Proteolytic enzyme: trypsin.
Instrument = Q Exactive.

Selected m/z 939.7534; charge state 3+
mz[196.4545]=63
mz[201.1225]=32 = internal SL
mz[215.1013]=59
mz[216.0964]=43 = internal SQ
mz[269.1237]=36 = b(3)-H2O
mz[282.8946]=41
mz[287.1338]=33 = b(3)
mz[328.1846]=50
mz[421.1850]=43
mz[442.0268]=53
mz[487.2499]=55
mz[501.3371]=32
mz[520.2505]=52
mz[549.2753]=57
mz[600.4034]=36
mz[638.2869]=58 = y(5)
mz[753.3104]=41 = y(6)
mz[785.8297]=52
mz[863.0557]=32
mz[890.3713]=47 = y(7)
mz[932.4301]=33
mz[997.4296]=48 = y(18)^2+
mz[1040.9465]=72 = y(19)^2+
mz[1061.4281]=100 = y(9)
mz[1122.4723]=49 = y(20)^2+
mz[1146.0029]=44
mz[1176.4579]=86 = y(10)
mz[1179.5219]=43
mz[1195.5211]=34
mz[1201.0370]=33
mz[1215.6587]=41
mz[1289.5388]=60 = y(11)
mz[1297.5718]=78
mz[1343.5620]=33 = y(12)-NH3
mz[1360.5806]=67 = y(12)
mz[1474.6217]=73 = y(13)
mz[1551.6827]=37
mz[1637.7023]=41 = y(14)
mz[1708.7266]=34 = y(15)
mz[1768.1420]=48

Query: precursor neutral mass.
A neutral mass of 2816.238 Da follows from (m/z − 1.00728) × 3.

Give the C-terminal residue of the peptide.
Arginine [R].

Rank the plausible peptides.
ASQSSLYSN[Deamidated]GIAYNAIDGNHDSNFDR
Reliability: good

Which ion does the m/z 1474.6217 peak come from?
mz=1474.6217; ion=y(13); description=the last 13 residues (NAIDGNHDSNFDR), charge 1+

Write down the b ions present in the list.
b3.

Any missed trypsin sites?
Count: 0.